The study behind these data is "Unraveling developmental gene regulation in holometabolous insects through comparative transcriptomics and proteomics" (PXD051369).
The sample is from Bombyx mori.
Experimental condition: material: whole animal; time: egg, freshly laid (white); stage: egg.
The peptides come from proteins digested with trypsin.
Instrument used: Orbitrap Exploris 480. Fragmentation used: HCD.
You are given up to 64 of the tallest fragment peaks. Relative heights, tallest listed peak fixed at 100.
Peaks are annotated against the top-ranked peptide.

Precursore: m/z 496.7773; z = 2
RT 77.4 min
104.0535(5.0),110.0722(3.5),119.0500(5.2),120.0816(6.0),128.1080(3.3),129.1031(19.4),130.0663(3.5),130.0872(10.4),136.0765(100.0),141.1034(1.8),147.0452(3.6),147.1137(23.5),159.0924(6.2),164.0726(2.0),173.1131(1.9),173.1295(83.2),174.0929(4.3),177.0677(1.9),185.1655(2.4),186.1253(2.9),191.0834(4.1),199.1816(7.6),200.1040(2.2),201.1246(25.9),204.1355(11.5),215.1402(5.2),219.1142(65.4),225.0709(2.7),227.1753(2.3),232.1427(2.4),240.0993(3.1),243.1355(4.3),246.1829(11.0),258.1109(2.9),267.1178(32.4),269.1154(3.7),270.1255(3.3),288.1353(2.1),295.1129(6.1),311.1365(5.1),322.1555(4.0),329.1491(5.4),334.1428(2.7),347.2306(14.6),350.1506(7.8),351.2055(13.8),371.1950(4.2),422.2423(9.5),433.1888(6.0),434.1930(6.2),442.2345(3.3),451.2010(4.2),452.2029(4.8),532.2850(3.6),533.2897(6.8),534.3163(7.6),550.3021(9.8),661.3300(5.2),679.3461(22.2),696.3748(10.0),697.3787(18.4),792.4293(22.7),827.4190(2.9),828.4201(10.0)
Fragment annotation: 147.1137 y1 | 204.1355 y2 | 351.2055 y3 | 422.2423 y4 | 550.3021 y5 | 679.3461 y6 | 792.4293 y7 | 201.1246 b2 | 129.1031 y1-H2O | 130.0872 y1-NH3 | 186.1253 y2-H2O | 661.3300 y6-H2O | 173.1295 a2 | 311.1365 int EQA-H2O | 329.1491 int EQA | 371.1950 int IEQ | 442.2345 int IEQA | 120.0816 immonium F
Rank 1: SLIEQAFGK
Confidence: confident, 99%
Alternatives: n/a
PTMs: none | Theoretical neutral mass: 991.5338 Da | Share of listed intensity explained: 41% | Backbone bonds with an ion: 7 of 8 | Species: Bombyx mori | Measured neutral mass: 991.540 Da